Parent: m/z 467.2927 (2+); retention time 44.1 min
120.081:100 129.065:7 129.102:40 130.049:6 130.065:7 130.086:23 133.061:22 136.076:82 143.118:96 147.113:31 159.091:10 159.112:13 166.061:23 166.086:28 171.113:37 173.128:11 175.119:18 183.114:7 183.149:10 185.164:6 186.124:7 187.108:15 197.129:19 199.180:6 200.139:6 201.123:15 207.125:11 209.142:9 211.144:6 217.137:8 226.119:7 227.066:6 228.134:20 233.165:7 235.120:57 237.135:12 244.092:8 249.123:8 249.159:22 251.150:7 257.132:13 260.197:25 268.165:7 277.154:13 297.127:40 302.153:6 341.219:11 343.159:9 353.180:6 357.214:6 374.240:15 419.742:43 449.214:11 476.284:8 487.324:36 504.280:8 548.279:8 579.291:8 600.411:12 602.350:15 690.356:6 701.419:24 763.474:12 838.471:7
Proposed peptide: GIYIINLK
Confidence: 0.99
Mods: none
Theoretical neutral mass: 932.5695 Da
Precursor mass error: +1.4 ppm
Share of listed intensity explained: 37%
Protein's organism: Mus musculus
Observed mass: 932.571 Da
Residues whose order the peaks leave open: G1-I2
Peak identities: y1 (147.113); y2 (260.197); y3 (374.240); y4 (487.324); y5 (600.411); y6 (763.474); b2 (171.113); y1-H2O (129.102); y1-NH3 (130.086); y3-NH3 (357.214); a2 (143.118); int(IIN) (341.219); int(YIIN) (504.280); imm. Y (136.076)

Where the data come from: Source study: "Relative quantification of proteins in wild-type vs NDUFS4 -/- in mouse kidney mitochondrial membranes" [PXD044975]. The sample under study is from Mus musculus. The study examines how loss of complex I subunit NDUFS4, in a mouse model of Leigh syndrome, affects complex I structure, assembly and function. This dataset gives label-free relative quantification of proteins in kidney mitochondrial membranes from wild-type and ndufs4 knockout littermates, with repeated injections of one sample per genotype. Conditions of this sample: material: kidney mitochondrial membranes; genotype: Ndufs4 knockout (-/-); health: Leigh syndrome model; time: age 4-5 weeks. The protein sample was treated with trypsin for digestion. The spectra come from Q Exactive HF, and fragmentation was by HCD.